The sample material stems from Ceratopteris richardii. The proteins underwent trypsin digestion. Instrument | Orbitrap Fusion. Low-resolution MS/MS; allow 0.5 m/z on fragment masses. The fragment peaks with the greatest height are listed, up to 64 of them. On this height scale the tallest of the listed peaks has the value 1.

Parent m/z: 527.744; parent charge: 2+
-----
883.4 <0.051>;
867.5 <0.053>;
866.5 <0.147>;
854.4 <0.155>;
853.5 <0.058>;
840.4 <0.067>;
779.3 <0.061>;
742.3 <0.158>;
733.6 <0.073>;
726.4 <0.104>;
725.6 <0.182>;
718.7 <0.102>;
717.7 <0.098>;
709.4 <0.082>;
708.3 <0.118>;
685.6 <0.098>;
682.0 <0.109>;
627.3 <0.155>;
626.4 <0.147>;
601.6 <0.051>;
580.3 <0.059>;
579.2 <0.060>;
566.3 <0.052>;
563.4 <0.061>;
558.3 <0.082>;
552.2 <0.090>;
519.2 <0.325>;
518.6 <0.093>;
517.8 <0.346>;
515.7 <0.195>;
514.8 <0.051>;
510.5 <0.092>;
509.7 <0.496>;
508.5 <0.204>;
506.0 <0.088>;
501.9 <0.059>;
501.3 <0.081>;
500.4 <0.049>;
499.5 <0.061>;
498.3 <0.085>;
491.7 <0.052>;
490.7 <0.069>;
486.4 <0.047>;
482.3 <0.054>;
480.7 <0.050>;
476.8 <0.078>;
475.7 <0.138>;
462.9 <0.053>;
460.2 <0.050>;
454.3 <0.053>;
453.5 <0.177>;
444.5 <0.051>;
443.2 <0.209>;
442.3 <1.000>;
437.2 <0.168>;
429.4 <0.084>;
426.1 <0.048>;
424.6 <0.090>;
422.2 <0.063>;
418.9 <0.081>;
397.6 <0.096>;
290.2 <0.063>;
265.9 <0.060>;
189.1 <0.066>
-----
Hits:
  STSAEAAFDR | 99%
Chemical formula: C43H67N13O18 | Explained intensity: 10% | Backbone bonds with an ion: 5 of 9 | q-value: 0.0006 | Protein match: Coatomer subunit epsilon (KP509_10G089800, A0A8T2U1H9) | Taxon: Ceratopteris richardii | Observed mass: 1053.473 Da | Order not fixed by the main ion series: S1-T2, F8-R10
Peak labels:
189.1  b2
437.2  y3
518.6  prec-H2O(2+)
579.2  y5
708.3  y6
779.3  y7
866.5  y8
867.5  y8 13C